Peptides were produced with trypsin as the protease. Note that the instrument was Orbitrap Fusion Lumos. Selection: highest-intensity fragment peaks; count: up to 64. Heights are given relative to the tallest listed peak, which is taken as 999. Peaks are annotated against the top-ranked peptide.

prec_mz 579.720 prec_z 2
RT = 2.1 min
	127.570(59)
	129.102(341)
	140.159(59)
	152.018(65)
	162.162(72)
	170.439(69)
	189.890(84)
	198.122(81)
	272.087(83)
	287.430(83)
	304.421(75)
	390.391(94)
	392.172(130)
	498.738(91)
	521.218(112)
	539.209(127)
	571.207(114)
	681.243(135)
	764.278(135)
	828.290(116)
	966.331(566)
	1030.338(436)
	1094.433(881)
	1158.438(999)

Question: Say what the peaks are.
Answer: y(3) +GC(cam)R 392.172, y(4) +E 521.218, y(5) +C(cam) 681.243, y(6) +M(ox) 828.290, y(8) +SD 1030.338, y(6)-CH4SO 764.278, b(2)-H2O 198.122, precursor-NH3^2+ 571.207, precursor 1158.438

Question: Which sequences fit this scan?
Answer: KSDM(ox)C(cam)EGC(cam)R
Est. probability: 99%
Competing matches: n/a